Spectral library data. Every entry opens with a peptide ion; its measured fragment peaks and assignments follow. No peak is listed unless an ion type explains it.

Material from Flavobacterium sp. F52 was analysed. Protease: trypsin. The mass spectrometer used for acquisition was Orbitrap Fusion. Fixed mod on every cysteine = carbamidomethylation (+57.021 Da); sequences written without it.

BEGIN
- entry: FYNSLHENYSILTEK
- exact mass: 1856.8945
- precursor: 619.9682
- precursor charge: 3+
#mz, rel. int., Annotation
283.143, 26, a2
490.287, 16, y4
617.314, 17, y10 2+
717.364, 18, y12 2+
717.861, 18, y12 2+ isotope
765.875, 15, y13-NH3 2+
774.389, 100, y13 2+
847.904, 13, b14-NH3 2+
855.926, 36, y14 2+
856.417, 37, b14 2+
1096.555, 7, y9
END
ID confidence: very high, 99%

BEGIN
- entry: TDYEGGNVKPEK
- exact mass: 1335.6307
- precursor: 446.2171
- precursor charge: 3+
#mz, rel. int., Annotation
229.093, 12, int. GGN
258.147, 5, y2-H2O
265.119, 27, int. YE-CO
276.156, 7, y2
293.113, 10, int. YE
328.161, 21, int. GGNV
355.196, 11, y3-H2O
358.134, 10, int. EGGN
373.208, 85, y3
414.732, 20, y8 2+
470.247, 28, y9-H2O 2+
479.251, 31, y9 2+
483.286, 5, y4-H2O
501.302, 61, y4
560.781, 15, y10 2+
600.370, 18, y5
618.296, 8, y11 2+
714.409, 13, y6
771.433, 26, y7
810.445, 5, y8-H2O
811.421, 10, y8-NH3
828.452, 100, y8
939.484, 13, y9-H2O
957.497, 43, y9
END
ID confidence: very high, 99%

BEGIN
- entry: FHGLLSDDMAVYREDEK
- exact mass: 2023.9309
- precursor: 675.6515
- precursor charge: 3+
#mz, rel. int., Annotation
276.155, 13, y2
285.135, 27, b2
342.157, 13, b3
568.322, 10, b5
628.285, 17, y10 2+
669.642, 9, p-H2O 3+
729.316, 15, y12 2+
744.344, 9, b13-H2O 2+
785.853, 21, y13 2+
839.391, 9, y6
842.393, 15, y14 2+
870.905, 100, y15 2+
875.396, 23, b15 2+
885.410, 19, b8
938.451, 9, y7
END
ID confidence: very high, 99%

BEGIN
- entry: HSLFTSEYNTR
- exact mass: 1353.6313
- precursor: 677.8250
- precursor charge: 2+
#mz, rel. int., Annotation
225.098, 15, b2
655.326, 10, b6-H2O
668.816, 100, p-H2O 2+
769.345, 14, y6
870.397, 20, y7
1017.454, 17, y8
1130.550, 13, y9
1217.578, 9, y10
END
ID confidence: high, 90%